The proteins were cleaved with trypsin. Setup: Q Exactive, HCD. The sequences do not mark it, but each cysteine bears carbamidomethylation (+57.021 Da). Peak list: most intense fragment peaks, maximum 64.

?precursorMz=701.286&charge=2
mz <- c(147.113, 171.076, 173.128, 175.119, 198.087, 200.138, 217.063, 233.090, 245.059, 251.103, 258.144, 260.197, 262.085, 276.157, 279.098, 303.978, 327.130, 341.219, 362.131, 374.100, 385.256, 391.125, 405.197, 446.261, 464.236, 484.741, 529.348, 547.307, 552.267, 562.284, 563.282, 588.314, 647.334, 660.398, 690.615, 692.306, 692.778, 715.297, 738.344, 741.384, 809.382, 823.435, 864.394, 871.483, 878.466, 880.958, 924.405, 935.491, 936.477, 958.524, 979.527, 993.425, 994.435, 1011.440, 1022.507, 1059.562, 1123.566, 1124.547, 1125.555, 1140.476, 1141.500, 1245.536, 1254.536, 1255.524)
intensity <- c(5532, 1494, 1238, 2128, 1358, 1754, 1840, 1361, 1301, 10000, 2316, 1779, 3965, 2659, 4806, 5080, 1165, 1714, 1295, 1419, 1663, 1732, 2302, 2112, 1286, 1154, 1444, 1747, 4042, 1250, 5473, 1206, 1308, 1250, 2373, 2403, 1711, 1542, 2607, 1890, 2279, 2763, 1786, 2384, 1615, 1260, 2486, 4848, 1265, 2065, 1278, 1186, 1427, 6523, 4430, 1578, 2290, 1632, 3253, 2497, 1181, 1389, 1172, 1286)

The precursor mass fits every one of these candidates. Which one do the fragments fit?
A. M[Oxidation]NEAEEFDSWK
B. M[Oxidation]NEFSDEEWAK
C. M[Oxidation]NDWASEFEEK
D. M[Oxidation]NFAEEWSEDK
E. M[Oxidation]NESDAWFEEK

Answer E: M[Oxidation]NESDAWFEEK.

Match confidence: 0.99
Annotated peaks: 147.113 (y1) | 198.087 (b2-CH4SO) | 245.059 (b2-NH3) | 258.144 (y2-H2O) | 262.085 (b2) | 276.157 (y2) | 327.130 (b3-CH4SO) | 374.100 (b3-NH3) | 391.125 (b3) | 405.197 (y3) | 552.267 (y4) | 692.778 (precursor-NH3 2+) | 738.344 (y5) | 809.382 (y6) | 924.405 (y7) | 993.425 (y8-H2O) | 994.435 (y8-H2O isotope) | 1011.440 (y8) | 1140.476 (y9) | 1254.536 (y10)
Likely co-fragmented peptide: DYTSGAM[Oxidation]LTGELK/2 at m/z 701.33, with 260.197 (y2) | 279.098 (b2) | 446.261 (y4) | 547.307 (y5) | 878.466 (y8) | 935.491 (y9) | 1123.566 (y11)